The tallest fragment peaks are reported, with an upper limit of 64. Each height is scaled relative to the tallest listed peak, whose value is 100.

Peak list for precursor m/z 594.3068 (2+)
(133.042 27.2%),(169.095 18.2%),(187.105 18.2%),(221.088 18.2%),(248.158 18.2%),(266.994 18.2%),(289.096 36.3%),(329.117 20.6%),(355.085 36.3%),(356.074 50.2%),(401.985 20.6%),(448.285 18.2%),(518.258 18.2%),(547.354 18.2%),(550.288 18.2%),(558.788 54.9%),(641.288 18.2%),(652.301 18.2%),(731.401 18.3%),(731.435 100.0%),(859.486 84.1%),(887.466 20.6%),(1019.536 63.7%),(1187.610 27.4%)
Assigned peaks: 248.158 y2 +TK, 448.285 y4 +TV, 547.354 y5 +V, 731.435 y7 +PS, 859.486 y9 +GA, 1019.536 y10 +C[Carbamidomethyl], 558.788 y11++ +P, 169.095 b2 +AP, 1187.610 p, 289.096 int. C[Carbamidomethyl]GA, 133.042 immonium C(cam)
Suggested sequence: APC[Carbamidomethyl]GAPSVTVTK
Confidence: 0.99
Calculated monoisotopic mass: 1186.6016 Da
Bonds covered: 7 of 11
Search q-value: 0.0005
Precursor neutral mass: 1186.599 Da

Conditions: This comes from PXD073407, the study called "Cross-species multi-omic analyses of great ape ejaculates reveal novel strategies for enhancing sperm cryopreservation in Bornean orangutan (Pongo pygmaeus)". Organisms in this study: Pan troglodytes and Pongo pygmaeus. Sample details: material: sperm cells. Digestion: trypsin. Instrument | Orbitrap Fusion.